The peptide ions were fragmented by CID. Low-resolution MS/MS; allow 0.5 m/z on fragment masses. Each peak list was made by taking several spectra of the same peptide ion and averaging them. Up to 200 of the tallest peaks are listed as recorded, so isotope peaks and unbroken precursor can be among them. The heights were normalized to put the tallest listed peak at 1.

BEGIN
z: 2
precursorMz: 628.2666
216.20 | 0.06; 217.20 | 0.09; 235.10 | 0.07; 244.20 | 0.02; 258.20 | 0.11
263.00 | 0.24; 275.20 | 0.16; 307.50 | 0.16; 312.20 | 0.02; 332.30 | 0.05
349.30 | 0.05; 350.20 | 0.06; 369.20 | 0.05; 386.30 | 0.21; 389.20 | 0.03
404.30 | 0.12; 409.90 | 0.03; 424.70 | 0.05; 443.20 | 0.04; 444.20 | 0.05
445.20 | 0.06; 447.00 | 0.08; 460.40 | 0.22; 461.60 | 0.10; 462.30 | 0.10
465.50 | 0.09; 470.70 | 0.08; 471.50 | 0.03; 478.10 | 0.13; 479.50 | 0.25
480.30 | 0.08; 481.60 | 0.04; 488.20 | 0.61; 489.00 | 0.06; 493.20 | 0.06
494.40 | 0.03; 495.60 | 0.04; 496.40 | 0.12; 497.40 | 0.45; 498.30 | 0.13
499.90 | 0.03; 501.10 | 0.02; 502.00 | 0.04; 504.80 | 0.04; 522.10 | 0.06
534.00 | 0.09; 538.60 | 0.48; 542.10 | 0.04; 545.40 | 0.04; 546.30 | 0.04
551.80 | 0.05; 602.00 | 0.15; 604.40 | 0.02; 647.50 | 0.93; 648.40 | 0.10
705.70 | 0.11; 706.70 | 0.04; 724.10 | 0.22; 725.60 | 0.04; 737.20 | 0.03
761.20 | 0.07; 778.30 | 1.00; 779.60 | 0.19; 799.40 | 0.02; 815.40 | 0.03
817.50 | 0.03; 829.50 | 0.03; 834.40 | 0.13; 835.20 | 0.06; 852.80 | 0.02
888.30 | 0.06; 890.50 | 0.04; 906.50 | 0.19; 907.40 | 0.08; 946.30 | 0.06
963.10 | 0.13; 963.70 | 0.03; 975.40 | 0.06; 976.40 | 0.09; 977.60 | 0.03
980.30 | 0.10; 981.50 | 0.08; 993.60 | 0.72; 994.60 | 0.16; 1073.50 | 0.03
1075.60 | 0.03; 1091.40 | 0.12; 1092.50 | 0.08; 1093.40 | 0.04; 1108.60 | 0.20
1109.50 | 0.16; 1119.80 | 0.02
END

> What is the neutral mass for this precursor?
1254.519 Da, which is the difference m/z − 1.00728 multiplied by 2.

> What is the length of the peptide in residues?
Residues: 10.

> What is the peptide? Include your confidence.
FDSQMDQEQK [0.99]

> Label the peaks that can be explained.
235.10 = a(2); 258.20 = y(2)-NH3; 263.00 = b(2); 275.20 = y(2); 332.30 = b(3)-H2O; 350.20 = b(3); 386.30 = y(3)-H2O; 404.30 = y(3); 460.40 = b(4)-H2O; 478.10 = b(4); 497.40 = y(8)++; 647.50 = y(5); 648.40 = y(5) isotope; 778.30 = y(6); 834.40 = b(7)-H2O; 906.50 = y(7); 907.40 = y(7) isotope; 975.40 = y(8)-H2O; 976.40 = y(8)-NH3; 977.60 = y(8)-NH3 isotope; 993.60 = y(8); 994.60 = y(8) isotope; 1091.40 = b(9)-H2O or y(9)-NH3; 1108.60 = y(9)

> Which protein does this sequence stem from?
Translation initiation factor rli1 (rli1, O60102), residues 574 to 583.

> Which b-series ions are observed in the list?
b2, b3 and b4.